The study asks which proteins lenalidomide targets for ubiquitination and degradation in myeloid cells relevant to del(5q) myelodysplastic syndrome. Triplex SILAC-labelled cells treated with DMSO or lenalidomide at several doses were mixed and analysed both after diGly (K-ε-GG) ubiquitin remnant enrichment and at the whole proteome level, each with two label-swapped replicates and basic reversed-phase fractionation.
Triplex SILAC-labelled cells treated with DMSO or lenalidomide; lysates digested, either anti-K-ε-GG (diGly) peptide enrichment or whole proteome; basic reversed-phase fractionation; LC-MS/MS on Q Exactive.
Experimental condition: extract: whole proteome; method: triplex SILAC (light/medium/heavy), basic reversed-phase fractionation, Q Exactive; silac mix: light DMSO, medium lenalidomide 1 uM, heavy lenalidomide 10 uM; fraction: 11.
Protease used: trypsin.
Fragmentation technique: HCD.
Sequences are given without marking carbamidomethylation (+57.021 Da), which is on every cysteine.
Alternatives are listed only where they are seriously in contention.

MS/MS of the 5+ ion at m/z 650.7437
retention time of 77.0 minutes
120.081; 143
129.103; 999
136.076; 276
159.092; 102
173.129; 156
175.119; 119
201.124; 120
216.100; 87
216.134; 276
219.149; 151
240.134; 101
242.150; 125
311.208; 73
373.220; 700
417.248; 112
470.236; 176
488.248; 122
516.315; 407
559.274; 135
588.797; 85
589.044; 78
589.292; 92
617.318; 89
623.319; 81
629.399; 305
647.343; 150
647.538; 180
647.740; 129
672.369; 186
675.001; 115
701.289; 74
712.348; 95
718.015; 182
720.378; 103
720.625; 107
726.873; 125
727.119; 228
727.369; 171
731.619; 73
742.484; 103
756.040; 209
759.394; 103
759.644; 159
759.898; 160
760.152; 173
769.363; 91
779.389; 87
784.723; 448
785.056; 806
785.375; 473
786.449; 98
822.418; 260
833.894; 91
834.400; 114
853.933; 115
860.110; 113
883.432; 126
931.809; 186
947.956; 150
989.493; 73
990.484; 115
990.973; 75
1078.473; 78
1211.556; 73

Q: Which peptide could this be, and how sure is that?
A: SKLQSQLLSLEKEVEEYKNFRPDDPTR
Chance of being right: 0.99
Also possible: n/a

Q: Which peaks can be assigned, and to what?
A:
175.119,y_1
373.220,y_3
488.248,y_4
559.274,y_9++
623.319,y_10++
470.236,y_11+++
833.894,y_13++
883.432,y_14++
589.292,y_14+++
947.956,y_15++
675.001,y_16+++
718.015,y_17+++
784.723,y_19+++
822.418,y_20+++
860.110,y_21+++
931.809,y_23+++
216.134,b_2
672.369,b_6
311.208,b_3-H2O
647.343,precursor-NH3^5
120.081,immonium F
136.076,immonium Y
647.538,precursor-NH3^5 iso1
647.740,precursor-NH3^5 iso2
785.056,y_19+++ iso1
834.400,y_13++ iso1

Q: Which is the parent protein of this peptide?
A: Dynamin-2 (DNM2, P50570), residues 298 to 324.